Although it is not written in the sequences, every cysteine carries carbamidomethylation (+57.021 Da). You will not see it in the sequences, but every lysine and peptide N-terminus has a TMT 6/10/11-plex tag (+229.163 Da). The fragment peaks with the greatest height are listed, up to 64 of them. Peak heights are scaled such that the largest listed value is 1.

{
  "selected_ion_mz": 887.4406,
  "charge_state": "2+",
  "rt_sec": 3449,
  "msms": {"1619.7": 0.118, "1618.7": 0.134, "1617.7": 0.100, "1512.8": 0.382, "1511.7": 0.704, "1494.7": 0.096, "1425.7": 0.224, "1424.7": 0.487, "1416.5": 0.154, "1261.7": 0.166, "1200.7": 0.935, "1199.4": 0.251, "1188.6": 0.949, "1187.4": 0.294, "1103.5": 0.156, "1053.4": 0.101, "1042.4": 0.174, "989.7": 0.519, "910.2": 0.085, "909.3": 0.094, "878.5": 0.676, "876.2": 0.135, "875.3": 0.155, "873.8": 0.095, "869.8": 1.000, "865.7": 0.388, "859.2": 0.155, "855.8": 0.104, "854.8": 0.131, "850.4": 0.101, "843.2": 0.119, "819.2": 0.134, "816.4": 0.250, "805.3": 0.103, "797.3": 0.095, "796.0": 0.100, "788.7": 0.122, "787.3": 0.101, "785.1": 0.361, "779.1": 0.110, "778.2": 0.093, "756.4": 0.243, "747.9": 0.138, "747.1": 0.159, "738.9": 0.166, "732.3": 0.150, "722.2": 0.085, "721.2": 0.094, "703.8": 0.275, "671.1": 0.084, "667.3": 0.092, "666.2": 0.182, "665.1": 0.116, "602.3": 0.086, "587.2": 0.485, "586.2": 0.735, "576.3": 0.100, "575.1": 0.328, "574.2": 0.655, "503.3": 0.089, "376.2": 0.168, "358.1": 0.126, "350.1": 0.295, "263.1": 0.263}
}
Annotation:
| m/z | ion |
|---|---|
| 263.1 | y2 +PF |
| 350.1 | y3 +S |
| 671.1 | y6 +GTY |
| 785.1 | y7 +N |
| 1042.4 | y10 +SGI |
| 503.3 | b2 +CL |
| 732.3 | b4 +TQ |
| 989.7 | b7 +SGI |
| 1103.5 | b8 +N |
| 1261.7 | b10 +GT |
| 1424.7 | b11 +Y |
| 1511.7 | b12 +S |
| 1494.7 | b12-NH3 |
| 878.5 | precursor-H2O++ |
| 1425.7 | b11 M+1 |
| 1512.8 | b12 M+1 |
Assignment: CLTQSGINGTYSPF (almost certain)
Modifications: only the fixed ones | Monoisotopic mass: 1772.8606 Da | Error: +3.4 ppm | Intensity explained: 31% | Bonds covered: 7 of 13 | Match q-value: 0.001 | From protein: Grancalcin (GCA, P28676) | Residues: 76-89 | Termini: one end was not made by the enzyme

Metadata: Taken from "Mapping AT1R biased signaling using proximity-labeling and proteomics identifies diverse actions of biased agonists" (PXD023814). Sample origin: Homo sapiens. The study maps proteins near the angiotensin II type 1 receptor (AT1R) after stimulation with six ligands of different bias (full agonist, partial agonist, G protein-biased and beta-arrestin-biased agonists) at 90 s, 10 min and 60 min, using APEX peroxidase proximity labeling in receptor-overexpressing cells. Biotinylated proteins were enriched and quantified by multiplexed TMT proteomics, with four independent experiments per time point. Experimental condition: material: cells (streptavidin-enriched proximity-labeled proteins); genotype: doxycycline-inducible AT1R-APEX overexpression; extract: biotin-streptavidin enrichment; method: TMT multiplexed labeling, Orbitrap. Protease used: trypsin. Fragmented by CID. Fragment m/z values are accurate only to about 0.5.